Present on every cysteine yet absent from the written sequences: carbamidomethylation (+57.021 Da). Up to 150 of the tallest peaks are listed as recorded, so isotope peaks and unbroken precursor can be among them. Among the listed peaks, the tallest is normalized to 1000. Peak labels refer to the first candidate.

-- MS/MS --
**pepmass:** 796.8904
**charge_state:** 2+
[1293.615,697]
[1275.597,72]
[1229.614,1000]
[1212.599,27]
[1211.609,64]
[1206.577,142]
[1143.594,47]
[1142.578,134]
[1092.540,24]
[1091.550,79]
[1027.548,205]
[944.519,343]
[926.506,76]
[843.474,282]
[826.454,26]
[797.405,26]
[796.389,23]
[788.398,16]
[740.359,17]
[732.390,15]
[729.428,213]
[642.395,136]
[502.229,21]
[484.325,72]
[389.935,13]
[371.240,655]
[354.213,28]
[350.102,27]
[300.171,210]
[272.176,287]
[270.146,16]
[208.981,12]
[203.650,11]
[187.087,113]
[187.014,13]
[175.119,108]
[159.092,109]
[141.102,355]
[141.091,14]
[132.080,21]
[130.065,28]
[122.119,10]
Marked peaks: 175.119 = y1; 371.240 = y3; 484.325 = y4; 642.395 = y6; 729.428 = y7; 843.474 = y8; 944.519 = y9; 1091.550 = y10; 1206.577 = y11; 1293.615 = y12; 300.171 = b2; 502.229 = b4; 354.213 = y3-NH3; 926.506 = y9-H2O; 1142.578 = y11-CH4SO; 1229.614 = y12-CH4SO; 1275.597 = y12-H2O; 272.176 = a2; 350.102 = int. SDM[+15.9949]; 159.092 = imm. W
Proposed sequence: LWSDM[+15.9949]TNSGTIPVR
Posterior probability: 0.99
Chemical formula: C68H109N19O23S
Calculated monoisotopic mass: 1591.7664 Da
Cleavages seen: 10 of 13
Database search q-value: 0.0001
Protein's organism: Trichoplusia ni
Measured neutral mass: 1591.766 Da
Stretches of unproven order: L1-W2, G9-T10, P12-V13

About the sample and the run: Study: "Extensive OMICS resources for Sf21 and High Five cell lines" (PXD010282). Species in the dataset: Spodoptera frugiperda and Trichoplusia ni. The peptides come from proteins digested with trypsin. The peak lists were processed by MaxQuant, which moves fragments of known charge to their 1+ m/z.